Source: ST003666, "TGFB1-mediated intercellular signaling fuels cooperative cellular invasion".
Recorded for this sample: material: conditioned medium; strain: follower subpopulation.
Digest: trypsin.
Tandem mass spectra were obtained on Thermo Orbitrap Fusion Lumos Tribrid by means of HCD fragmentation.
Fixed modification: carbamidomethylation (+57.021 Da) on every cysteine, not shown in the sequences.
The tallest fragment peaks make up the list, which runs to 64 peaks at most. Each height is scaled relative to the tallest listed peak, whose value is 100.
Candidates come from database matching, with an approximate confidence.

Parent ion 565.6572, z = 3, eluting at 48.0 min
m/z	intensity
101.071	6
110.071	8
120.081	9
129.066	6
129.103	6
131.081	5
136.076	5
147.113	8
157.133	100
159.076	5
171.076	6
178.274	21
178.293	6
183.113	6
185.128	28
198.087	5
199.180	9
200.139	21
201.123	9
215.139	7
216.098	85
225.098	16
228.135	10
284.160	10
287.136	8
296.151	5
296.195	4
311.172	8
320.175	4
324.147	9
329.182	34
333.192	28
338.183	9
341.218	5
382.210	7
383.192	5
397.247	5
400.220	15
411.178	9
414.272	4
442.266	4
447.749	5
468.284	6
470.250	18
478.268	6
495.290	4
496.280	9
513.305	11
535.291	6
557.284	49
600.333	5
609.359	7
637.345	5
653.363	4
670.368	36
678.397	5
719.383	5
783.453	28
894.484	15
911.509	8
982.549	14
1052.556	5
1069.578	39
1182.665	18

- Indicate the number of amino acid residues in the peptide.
  Peptide length = 15 residues.

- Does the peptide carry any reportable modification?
  No reportable modification.

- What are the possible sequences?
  {"ALTNILSAQLISHWK": "99%"}

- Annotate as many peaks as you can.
  101.071	immonium Q
110.071	immonium H
129.103	y1-H2O
131.081	int. SA-CO
147.113	y1
157.133	a2
159.076	int. SA
183.113	int. LS-H2O
185.128	b2
198.087	int. TN-H2O
200.139	int. NI-CO
201.123	int. LS
215.139	int. LT
216.098	int. TN
225.098	int. SH
228.135	int. NI
287.136	int. SAQ
296.151	int. HW-CO
311.172	int. LTN-H2O
324.147	int. HW
329.182	int. LTN
333.192	y2
338.183	int. ISH
341.218	int. NIL
382.210	b4-H2O
383.192	b4-NH3
400.220	b4
411.178	int. SHW
442.266	int. LTNI
447.749	y7-NH3++
470.250	y3
495.290	b5-H2O
496.280	b5-NH3
513.305	b5
535.291	y9++
557.284	y4
609.359	b6-NH3
670.368	y5
783.453	y6
894.484	y7-NH3
911.509	y7
982.549	y8
1052.556	y9-NH3
1069.578	y9
1182.665	y10